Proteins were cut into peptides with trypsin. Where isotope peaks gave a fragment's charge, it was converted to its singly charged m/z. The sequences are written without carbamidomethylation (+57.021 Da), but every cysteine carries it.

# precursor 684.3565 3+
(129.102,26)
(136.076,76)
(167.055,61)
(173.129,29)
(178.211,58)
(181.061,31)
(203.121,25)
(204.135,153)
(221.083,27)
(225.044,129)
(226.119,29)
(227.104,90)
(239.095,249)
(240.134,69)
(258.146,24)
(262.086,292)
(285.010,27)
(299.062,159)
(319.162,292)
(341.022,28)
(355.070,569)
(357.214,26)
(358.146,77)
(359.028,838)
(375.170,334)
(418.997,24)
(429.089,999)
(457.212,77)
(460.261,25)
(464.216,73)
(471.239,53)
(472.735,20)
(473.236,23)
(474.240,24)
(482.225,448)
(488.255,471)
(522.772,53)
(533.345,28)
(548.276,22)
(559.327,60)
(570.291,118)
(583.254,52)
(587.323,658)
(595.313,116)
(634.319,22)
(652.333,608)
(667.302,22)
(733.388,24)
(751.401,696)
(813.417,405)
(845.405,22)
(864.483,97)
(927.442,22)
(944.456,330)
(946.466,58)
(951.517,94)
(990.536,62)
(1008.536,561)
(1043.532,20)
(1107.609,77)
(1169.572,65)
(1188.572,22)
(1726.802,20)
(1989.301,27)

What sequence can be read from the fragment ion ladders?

The precursor ion (m/z 684.3565, charge 3+) has a neutral mass of 2050.048 Da.

The y ions, taken from the C-terminus, build up from water plus a proton (19.018):
y2 204.135: +185.117 = tentatively G + K, order unknown
y3 319.162: +115.027 = tentatively D
y4 482.225: +163.063 = Y
y5 595.313: +113.088 = L/I
y6 652.333: +57.020 = G
y7 751.401: +99.068 = V
y8 864.483: +113.082 = L/I
y9 951.517: +87.034 = S
y10 1008.536: +57.019 = G
y11 1107.609: +99.073 = V
Mass difference, last y ion to MH+: 943.45 = residues left unassigned

Stepping through the b ions from the N-terminus, beginning from a proton (1.007):
b2 262.086: +261.079 = tentatively C(+57.02) + T, or M(+15.99) + N, order unknown
b3 375.170: +113.084 = L/I
b4 488.255: +113.085 = L/I
b5 587.323: +99.068 = V
b7 813.417: +226.094 = tentatively E + P, order unknown
b8 944.456: +131.039 = M
b9 1043.532: +99.076 = V

That gives [gap 261.079]LLV[gap 226.094]MVGSLVGLY[gap 115.027][gap 185.117]; these steps do not settle the rest. L = Leu or Ile.

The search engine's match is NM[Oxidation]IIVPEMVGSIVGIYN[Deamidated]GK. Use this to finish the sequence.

NM[Oxidation] weighs 261.078, for the gap of 261.079.
PE weighs 226.095, for the gap of 226.094.
N[Deamidated] weighs 115.027, for the gap of 115.027.
GK weighs 185.116, for the gap of 185.117.
The peptide's calculated mass is 2050.048 Da.

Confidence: 0.99
Fragment assignments: y2 = 204.135, y3 = 319.162, y4 = 482.225, y5 = 595.313, y6 = 652.333, y7 = 751.401, y8 = 864.483, y9 = 951.517, y10 = 1008.536, y11 = 1107.609, b2 = 262.086, b3 = 375.170, b4 = 488.255, b5 = 587.323, b7 = 813.417, b8 = 944.456, b9 = 1043.532, y1-18 = 129.102, y4-18 = 464.216, y10-18 = 990.536, b3-17 = 358.146, b5-17 = 570.291, b11-18 = 1169.572, a4 = 460.261, a5 = 559.327, int. PE = 227.104, int. GSI-18 = 240.134, int. GSI = 258.146, int. VGSI = 357.214, int. VPEM = 457.212, imm. Y = 136.076